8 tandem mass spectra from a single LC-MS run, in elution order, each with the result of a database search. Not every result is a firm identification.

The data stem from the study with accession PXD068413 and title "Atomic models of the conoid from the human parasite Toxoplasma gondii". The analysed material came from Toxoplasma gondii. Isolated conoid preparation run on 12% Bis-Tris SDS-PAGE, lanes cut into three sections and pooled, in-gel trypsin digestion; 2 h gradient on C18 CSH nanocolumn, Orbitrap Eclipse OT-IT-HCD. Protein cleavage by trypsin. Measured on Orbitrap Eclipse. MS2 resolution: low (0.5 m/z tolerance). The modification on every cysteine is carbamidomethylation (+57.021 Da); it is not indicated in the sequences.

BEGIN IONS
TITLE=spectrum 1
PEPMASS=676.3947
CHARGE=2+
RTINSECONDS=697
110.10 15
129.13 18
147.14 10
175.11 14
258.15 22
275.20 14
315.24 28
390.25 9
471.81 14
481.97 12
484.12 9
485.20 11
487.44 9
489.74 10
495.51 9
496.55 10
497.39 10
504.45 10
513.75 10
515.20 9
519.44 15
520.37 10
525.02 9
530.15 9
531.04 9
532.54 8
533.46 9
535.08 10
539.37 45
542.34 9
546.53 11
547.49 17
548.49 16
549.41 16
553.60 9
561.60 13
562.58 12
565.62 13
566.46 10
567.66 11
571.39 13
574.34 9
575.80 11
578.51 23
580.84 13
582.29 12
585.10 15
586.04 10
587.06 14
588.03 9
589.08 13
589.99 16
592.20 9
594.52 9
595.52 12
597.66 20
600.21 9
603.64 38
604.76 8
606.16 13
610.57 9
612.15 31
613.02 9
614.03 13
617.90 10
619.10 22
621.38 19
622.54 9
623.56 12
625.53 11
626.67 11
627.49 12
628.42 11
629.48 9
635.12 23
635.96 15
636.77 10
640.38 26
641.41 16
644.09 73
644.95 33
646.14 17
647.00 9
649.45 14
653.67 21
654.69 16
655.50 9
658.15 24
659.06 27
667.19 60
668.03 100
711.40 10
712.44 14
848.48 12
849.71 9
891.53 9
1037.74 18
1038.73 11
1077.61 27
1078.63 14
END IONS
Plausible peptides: no confident match

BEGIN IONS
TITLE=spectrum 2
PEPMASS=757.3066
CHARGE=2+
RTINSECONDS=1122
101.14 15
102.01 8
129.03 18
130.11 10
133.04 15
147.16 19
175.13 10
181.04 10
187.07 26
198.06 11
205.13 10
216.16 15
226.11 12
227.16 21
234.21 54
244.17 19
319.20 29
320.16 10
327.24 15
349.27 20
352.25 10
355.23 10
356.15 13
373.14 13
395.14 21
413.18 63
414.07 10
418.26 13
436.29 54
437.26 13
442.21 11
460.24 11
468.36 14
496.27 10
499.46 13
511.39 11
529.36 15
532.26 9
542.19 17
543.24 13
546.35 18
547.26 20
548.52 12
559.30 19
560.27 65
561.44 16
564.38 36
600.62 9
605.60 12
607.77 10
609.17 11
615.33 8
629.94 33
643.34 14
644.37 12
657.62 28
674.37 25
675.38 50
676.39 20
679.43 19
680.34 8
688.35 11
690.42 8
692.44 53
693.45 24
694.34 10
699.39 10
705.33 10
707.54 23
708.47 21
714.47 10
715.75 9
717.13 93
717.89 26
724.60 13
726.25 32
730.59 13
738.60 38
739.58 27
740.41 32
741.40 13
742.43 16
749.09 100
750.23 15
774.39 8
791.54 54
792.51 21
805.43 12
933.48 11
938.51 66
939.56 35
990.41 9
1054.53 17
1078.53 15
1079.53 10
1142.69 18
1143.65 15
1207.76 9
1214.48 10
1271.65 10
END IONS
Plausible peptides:
1. EGICGSCAM(ox)NVDGK: 0.90
Error: -1.4 ppm
Peak annotations: 147.16 y1; 319.20 y3; 418.26 y4; 532.26 y5; 679.43 y6; 1054.53 y10; 1214.48 y11; 607.77 y11++; 187.07 b2; 460.24 b4; 129.03 y1-H2O; 442.21 b4-H2O; 680.34 y6 isotope

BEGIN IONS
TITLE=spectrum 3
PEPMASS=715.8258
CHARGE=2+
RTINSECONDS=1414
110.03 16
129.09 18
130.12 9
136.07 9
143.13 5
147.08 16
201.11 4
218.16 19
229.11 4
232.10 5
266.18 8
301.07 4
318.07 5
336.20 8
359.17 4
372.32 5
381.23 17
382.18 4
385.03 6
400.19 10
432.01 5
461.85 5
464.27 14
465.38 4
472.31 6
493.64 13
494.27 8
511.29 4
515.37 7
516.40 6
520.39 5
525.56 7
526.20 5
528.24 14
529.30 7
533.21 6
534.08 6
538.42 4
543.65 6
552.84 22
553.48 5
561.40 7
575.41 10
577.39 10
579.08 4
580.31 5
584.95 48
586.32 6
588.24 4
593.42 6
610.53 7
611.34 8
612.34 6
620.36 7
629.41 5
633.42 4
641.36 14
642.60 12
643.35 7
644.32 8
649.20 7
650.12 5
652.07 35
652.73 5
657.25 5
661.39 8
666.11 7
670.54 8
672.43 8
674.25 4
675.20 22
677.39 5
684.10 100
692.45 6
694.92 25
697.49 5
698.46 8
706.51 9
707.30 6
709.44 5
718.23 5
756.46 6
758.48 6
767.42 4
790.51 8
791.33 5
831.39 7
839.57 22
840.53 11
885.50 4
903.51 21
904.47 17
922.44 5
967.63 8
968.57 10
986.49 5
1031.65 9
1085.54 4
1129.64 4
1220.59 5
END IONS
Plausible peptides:
1. M(ox)DHKFDLM(ox)YAK: 0.99
Error: +0.0 ppm
Peak annotations: 147.08 y1; 218.16 y2; 381.23 y3; 641.36 y5; 756.46 y6; 1031.65 y8; 584.95 y9++; 400.19 b3; 675.20 b5; 129.09 y1-H2O; 201.11 y2-NH3; 657.25 b5-H2O; 528.24 b4 or y4; 903.51 y7 or b7; 110.03 H immonium; 136.07 Y immonium

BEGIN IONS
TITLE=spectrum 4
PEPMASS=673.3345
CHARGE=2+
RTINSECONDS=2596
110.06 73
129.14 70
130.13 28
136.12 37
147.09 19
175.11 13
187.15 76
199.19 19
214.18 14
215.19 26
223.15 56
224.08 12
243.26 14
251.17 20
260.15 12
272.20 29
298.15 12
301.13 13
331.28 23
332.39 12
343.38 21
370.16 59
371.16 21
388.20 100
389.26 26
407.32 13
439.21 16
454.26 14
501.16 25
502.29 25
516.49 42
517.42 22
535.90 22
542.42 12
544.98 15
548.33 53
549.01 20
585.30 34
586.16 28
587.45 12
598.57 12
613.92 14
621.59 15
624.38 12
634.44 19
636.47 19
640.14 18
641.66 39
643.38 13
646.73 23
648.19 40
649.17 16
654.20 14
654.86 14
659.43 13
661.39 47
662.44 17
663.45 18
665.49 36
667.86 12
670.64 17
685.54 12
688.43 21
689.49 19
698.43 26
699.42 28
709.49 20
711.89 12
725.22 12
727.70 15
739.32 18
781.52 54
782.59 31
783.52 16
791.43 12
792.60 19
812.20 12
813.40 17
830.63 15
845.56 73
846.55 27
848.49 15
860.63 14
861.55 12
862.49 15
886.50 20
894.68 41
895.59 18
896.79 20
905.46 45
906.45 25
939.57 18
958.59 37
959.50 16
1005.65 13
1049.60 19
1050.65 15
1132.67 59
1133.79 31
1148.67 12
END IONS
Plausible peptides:
1. SYHIFYQM(ox)IK: 0.99
Error: +0.6 ppm
Peak annotations: 147.09 y1; 260.15 y2; 407.32 y3; 698.43 y5; 845.56 y6; 958.59 y7; 548.33 y8++; 251.17 b2; 388.20 b3; 501.16 b4; 648.19 b5; 939.57 b7; 129.14 y1-H2O; 243.26 y2-NH3; 370.16 b3-H2O; 223.15 a2; 110.06 H immonium; 136.12 Y immonium; 371.16 b3-H2O isotope; 649.17 b5 isotope; 846.55 y6 isotope; 959.50 y7 isotope

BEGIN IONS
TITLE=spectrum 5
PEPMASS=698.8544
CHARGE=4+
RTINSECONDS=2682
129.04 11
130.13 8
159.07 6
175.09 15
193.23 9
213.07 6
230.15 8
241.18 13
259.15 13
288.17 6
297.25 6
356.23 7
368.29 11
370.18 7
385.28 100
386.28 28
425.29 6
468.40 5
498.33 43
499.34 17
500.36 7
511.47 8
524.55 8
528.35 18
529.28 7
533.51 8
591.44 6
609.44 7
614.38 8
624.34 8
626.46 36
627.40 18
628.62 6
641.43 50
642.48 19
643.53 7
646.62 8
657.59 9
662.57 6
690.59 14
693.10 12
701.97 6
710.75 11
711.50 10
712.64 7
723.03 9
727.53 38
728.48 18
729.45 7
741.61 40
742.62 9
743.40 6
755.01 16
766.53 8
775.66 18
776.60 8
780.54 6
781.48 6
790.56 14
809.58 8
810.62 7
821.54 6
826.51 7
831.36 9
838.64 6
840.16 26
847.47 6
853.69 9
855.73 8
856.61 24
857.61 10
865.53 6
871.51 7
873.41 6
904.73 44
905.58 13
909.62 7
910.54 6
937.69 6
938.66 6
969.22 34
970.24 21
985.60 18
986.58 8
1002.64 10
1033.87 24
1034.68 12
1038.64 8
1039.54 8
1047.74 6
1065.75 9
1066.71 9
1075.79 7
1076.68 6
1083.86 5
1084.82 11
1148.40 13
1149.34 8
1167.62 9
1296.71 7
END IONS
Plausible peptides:
1. KAAQEIPAKQPEEEEEEETQIPLR: 0.99
Error: +0.3 ppm
Peak annotations: 175.09 y1; 288.17 y2; 385.28 y3; 193.23 y3++; 498.33 y4; 626.46 y5; 727.53 y6; 856.61 y7; 985.60 y8; 528.35 b5; 641.43 b6; 809.58 b8; 937.69 b9; 1065.75 b10; 533.51 b10++; 775.66 b14++; 840.16 b15++; 904.73 b16++; 969.22 b17++; 1033.87 b18++; 1148.40 b20++; 368.29 y3-NH3; 609.44 y5-NH3; 838.64 y7-H2O; 624.34 b6-NH3; 1047.74 b10-H2O; 701.97 b13-H2O++; 766.53 b14-H2O++; 909.62 a9; 646.62 b12++ or b17+++; 386.28 y3 isotope; 499.34 y4 isotope; 529.28 b5 isotope; 627.40 y5 isotope; 642.48 b6 isotope; 728.48 y6 isotope; 857.61 y7 isotope; 986.58 y8 isotope

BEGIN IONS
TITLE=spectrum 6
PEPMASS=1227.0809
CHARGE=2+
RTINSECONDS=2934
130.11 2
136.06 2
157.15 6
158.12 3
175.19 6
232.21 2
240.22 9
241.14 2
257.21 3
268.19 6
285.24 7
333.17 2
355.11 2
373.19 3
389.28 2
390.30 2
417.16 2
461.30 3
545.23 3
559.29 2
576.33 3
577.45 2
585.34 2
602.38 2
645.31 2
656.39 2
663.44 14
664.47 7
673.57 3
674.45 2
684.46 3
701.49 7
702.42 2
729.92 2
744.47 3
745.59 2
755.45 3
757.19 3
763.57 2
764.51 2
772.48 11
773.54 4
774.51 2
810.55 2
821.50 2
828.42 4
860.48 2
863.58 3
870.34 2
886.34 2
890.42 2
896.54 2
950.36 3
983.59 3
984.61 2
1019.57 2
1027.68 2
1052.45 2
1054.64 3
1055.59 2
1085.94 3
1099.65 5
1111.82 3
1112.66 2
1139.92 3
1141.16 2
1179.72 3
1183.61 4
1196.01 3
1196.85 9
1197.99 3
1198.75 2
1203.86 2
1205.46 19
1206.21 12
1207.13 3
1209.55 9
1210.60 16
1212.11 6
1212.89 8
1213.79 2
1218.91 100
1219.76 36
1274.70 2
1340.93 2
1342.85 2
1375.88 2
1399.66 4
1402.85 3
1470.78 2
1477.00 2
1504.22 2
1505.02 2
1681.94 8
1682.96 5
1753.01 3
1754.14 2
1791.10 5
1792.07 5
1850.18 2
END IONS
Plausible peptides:
1. RQPYGVAPNAGYQTSAESWGTGR: 0.99
Error: -1.9 ppm
Peak annotations: 175.19 y1; 232.21 y2; 390.30 y4; 576.33 y5; 663.44 y6; 863.58 y8; 1179.72 y11; 1342.85 y12; 1399.66 y13; 1470.78 y14; 1681.94 y16; 1753.01 y17; 285.24 b2; 602.38 b5; 701.49 b6; 772.48 b7; 983.59 b9; 1054.64 b10; 1274.70 b12; 1402.85 b13; 1791.10 b17; 157.15 y1-H2O; 373.19 y4-NH3; 559.29 y5-NH3; 268.19 b2-NH3; 585.34 b5-NH3; 684.46 b6-NH3; 755.45 b7-NH3; 257.21 a2; 673.57 a6; 744.47 a7; 664.47 y6 isotope; 702.42 b6 isotope; 773.54 b7 isotope; 984.61 b9 isotope; 1055.59 b10 isotope; 1682.96 y16 isotope; 1754.14 y17 isotope; 1792.07 b17 isotope

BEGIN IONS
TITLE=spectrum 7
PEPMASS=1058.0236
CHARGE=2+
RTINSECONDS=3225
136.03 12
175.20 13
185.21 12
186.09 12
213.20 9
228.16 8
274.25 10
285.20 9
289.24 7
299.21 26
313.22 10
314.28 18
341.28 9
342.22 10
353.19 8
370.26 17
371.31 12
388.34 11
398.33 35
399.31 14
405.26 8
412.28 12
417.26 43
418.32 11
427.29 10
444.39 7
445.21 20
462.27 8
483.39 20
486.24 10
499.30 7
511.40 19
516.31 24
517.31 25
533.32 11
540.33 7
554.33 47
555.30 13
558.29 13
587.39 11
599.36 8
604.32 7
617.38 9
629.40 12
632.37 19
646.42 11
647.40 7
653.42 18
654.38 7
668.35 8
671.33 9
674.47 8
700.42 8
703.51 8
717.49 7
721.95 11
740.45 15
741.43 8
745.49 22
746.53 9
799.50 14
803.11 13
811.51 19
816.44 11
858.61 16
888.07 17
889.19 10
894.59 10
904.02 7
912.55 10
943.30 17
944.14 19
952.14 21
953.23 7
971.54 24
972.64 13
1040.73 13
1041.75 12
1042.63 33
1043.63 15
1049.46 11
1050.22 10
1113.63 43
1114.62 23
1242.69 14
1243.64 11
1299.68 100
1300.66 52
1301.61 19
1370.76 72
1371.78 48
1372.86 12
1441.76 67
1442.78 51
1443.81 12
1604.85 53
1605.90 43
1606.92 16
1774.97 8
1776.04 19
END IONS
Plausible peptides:
1. IVQGLYAAGEAACASVHGANR: 0.99
Error: -0.0 ppm
Peak annotations: 175.20 y1; 289.24 y2; 417.26 y4; 554.33 y5; 653.42 y6; 740.45 y7; 811.51 y8; 971.54 y9; 1042.63 y10; 1113.63 y11; 1242.69 y12; 1299.68 y13; 1370.76 y14; 1441.76 y15; 1604.85 y16; 803.11 y16++; 1774.97 y18; 888.07 y18++; 952.14 y19++; 213.20 b2; 341.28 b3; 398.33 b4; 511.40 b5; 674.47 b6; 745.49 b7; 816.44 b8; 342.22 y3-H2O; 799.50 b8-NH3; 185.21 a2; 313.22 a3; 370.26 a4; 483.39 a5; 646.42 a6; 717.49 a7; 136.03 Y immonium; 418.32 y4 isotope; 555.30 y5 isotope; 654.38 y6 isotope; 741.43 y7 isotope; 746.53 b7 isotope; 972.64 y9 isotope; 1043.63 y10 isotope; 1114.62 y11 isotope; 1243.64 y12 isotope; 1300.66 y13 isotope; 1371.78 y14 isotope; 1442.78 y15 isotope; 1605.90 y16 isotope

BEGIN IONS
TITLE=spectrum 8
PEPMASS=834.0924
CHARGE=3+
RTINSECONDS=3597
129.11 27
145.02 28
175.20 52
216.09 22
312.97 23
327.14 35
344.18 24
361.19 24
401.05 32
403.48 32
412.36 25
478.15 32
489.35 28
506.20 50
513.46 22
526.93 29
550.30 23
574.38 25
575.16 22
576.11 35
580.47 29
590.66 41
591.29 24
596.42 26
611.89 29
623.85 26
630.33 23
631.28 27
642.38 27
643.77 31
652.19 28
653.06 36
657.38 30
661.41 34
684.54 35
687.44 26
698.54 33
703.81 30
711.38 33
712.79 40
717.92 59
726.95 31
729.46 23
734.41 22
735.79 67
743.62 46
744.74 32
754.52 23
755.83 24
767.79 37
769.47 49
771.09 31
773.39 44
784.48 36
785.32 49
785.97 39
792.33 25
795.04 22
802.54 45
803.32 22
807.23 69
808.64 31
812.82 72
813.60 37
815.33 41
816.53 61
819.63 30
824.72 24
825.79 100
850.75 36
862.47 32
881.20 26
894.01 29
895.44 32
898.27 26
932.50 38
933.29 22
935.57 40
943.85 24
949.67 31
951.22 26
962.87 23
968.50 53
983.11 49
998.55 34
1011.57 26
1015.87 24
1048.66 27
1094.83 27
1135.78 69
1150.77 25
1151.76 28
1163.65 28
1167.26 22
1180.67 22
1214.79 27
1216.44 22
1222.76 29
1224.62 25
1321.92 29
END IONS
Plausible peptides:
1. LSAFM(ox)ASQTIIVSGESGAGKTEATK: 0.99
Error: +1.1 ppm
Peak annotations: 734.41 y7; 862.47 y9; 949.67 y10; 1222.76 y13; 611.89 y13++; 661.41 y14++; 717.92 y15++; 932.50 y19++; 968.50 y20++; 1150.77 y23++; 129.11 y1-H2O